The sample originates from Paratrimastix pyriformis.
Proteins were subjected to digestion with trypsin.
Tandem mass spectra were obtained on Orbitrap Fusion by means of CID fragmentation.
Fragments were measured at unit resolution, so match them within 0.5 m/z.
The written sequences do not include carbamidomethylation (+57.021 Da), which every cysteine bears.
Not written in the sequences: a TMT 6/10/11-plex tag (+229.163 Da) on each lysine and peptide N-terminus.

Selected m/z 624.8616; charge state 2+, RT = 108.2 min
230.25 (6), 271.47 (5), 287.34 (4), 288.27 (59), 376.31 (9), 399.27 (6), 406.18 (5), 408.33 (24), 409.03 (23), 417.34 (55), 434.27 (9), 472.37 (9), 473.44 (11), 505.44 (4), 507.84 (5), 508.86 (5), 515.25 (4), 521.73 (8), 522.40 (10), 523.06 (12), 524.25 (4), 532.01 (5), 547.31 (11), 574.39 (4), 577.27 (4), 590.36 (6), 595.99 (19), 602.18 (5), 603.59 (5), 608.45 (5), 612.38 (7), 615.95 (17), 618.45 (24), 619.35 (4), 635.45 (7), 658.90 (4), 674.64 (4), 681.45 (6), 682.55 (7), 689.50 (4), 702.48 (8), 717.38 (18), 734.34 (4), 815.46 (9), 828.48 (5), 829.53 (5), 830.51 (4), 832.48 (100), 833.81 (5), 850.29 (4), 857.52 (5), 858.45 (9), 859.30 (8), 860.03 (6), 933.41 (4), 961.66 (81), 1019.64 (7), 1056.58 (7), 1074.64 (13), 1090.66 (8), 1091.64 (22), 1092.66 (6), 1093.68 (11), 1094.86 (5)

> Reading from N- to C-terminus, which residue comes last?
Arginine, R.

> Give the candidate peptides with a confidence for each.
GFLAVDELR
Confidence in the match: 0.99

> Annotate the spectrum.
m/z 287.34: b1
m/z 288.27: y2
m/z 408.33: y7(2+)
m/z 417.34: y3
m/z 434.27: b2
m/z 515.25: y4-NH3
m/z 547.31: b3
m/z 615.95: precursor-H2O(2+)
m/z 618.45: b4
m/z 619.35: b4 13C
m/z 689.50: a5
m/z 702.48: y6
m/z 717.38: b5
m/z 815.46: y7
m/z 832.48: b6
m/z 961.66: b7
m/z 1056.58: b8-H2O
m/z 1074.64: b8

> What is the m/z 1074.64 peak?
The peak at m/z 1074.64 is assigned to b8, which represents the first 8 residues (GFLAVDEL), charge 1+.

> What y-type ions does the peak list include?
y2, y3, y6 and y7.

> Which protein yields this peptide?
Calmodulin A (PAPYR_734, A0ABQ8UX78), residues 139 to 147.

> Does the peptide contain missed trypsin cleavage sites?
Zero missed sites.